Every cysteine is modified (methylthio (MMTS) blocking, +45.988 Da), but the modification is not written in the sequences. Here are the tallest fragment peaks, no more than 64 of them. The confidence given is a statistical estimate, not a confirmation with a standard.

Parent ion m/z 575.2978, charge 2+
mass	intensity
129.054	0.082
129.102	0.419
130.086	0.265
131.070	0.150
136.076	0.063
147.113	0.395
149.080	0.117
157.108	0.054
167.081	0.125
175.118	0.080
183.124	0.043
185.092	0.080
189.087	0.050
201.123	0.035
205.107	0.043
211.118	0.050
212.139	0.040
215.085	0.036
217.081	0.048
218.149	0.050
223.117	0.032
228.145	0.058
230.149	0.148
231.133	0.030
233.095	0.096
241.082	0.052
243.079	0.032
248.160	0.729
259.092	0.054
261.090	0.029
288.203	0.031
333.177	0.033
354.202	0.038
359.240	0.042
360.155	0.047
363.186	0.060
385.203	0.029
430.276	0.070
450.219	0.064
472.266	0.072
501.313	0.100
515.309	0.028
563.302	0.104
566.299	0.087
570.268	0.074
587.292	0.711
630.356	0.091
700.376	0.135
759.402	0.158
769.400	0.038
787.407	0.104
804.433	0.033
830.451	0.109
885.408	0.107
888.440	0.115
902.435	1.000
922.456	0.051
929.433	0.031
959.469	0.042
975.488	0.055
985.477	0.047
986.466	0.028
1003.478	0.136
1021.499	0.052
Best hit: RAPFDLSDTK
Match confidence: 0.99
Could also be: none close
Modifications: none; Elemental formula: C50H80N14O17; Calculated monoisotopic mass: 1148.5826 Da; Share of listed intensity explained: 68%; Bond coverage: 7 of 9; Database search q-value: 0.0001; Order taken from the database: R1-A2, P3-F4
Peak labels: 129.102 y1-H2O, 130.086 y1-NH3, 147.113 y1, 189.087 internal DT-CO, 201.123 internal LS, 211.118 b2-NH3, 217.081 internal DT, 228.145 b2, 230.149 y2-H2O, 231.133 y2-NH3, 248.160 y2, 360.155 internal PFD, 363.186 y3, 385.203 b7-H2O²⁺, 450.219 y4, 472.266 b4, 563.302 y5, 570.268 b5-NH3, 587.292 b5, 700.376 b6, 769.400 b7-H2O, 787.407 b7, 885.408 b8-NH3, 902.435 b8, 922.456 y8, 975.488 a9, 985.477 b9-H2O, 1003.478 b9

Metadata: Sample organism: Marchantia polymorpha. Proteins were proteolysed with trypsin. The mass spectrometer used was Orbitrap Exploris 480, with HCD as the fragmentation method.